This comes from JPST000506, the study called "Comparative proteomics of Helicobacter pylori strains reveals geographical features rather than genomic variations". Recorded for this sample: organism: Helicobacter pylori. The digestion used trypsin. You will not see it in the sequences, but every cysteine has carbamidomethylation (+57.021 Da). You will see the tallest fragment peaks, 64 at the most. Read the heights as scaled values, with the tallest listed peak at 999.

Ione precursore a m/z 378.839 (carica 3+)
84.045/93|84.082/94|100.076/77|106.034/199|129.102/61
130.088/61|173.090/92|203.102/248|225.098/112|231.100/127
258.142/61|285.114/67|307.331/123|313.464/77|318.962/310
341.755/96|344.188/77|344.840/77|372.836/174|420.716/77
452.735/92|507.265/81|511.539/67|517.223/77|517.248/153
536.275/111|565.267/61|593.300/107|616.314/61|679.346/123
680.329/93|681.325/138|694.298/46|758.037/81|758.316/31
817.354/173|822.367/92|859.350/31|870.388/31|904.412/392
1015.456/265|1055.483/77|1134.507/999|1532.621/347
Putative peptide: TESHSGM(+15.99)LEK
Assignment confidence: uncertain, 50%
Next best: TESHSGM(+15.99)IEK, uncertain, 50%
These differ only by I and L, which have the same mass.
Neutral mass: 1133.495 Da
Explained peaks for the first candidate:
536.28  y4
593.30  y5 +G
680.33  y6 +S
904.41  y8 +SH
231.10  b2 +TE
859.35  b8
129.10  y1-H2O
130.09  y1-NH3
258.14  y2-H2O
1015.46  y9-H2O
203.10  a2
372.84  precursor-H2O³⁺
1134.51  precursor
84.05  immonium E-H2O
84.08  immonium K-NH3